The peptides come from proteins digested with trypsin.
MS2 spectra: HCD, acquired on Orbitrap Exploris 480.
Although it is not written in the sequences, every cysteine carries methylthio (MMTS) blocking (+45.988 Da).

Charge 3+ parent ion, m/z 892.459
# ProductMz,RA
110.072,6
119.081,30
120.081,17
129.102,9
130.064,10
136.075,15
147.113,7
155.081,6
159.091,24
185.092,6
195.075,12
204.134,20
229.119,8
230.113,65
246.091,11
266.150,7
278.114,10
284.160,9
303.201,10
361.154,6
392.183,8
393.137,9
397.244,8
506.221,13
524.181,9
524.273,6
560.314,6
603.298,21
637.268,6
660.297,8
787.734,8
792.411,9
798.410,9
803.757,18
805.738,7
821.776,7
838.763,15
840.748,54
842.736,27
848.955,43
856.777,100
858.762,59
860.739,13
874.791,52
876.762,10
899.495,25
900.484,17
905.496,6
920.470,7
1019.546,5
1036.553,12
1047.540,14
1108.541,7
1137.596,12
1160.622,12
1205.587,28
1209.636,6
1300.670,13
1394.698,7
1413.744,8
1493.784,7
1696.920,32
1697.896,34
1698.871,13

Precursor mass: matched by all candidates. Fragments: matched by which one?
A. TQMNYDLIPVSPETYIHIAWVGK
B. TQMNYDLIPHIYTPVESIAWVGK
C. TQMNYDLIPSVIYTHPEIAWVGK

C, that is, TQMNYDLIPSVIYTHPEIAWVGK. Tally of matched b and y ions: 11 for A, 10 for B and 15 for C.

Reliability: confident
Interpreted peaks:
mz,ion
110.072,imm H
129.102,y1-18
136.075,imm Y
147.113,y1
159.091,imm W
204.134,y2
230.113,b2
266.150,internal PSV-18
284.160,internal PSV
303.201,y3
361.154,b3
392.183,internal YDL
393.137,internal NYD
397.244,internal IPSV
506.221,internal NYDL
524.181,internal MNYD
560.314,y5
848.955,y15^2+
899.495,y8
905.496,y16^2+
1019.546,y18^2+
1036.553,y9
1137.596,y10
1300.670,y11
1413.744,y12
1696.920,y15